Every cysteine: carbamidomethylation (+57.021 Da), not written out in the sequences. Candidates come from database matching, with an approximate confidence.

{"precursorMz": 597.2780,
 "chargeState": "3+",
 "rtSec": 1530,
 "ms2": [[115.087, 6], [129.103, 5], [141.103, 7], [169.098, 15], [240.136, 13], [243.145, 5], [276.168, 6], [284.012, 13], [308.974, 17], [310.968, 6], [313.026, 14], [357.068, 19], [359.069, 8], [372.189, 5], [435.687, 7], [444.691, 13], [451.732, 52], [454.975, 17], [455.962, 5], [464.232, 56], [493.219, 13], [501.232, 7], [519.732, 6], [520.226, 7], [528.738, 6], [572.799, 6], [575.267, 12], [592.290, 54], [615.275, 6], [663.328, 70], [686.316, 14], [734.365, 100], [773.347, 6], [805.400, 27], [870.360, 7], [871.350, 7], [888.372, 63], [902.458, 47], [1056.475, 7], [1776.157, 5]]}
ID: NKEEGGASDPAAAQGMTR
Estimated confidence: 0.99
Elemental formula: C70H116N24O29S
Theoretical neutral mass: 1788.8061 Da
Mass error: +3.4 ppm
Intensity explained: 84%
Neutral mass: 1788.812 Da
Order not fixed by the main ion series: N1-K2, G15-M16, T17-R18
Annotated peaks:
mz,ion
141.103,int(PA-CO)
169.098,int(PA)
240.136,int(PAA)
243.145,b2
276.168,y2
372.189,b3
435.687,b9-H2O(2+)
444.691,b9(2+)
451.732,y9(2+)
464.232,y4
493.219,b10(2+)
501.232,b4
519.732,b11-H2O(2+)
520.226,b11-NH3(2+)
528.738,b11(2+)
575.267,y5-NH3
592.290,y5
615.275,b6
663.328,y6
686.316,b7
734.365,y7
773.347,b8
805.400,y8
870.360,b9-H2O
871.350,b9-NH3
888.372,b9
902.458,y9
1056.475,b11

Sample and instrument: The sample originates from Homo sapiens. Fragmented by HCD.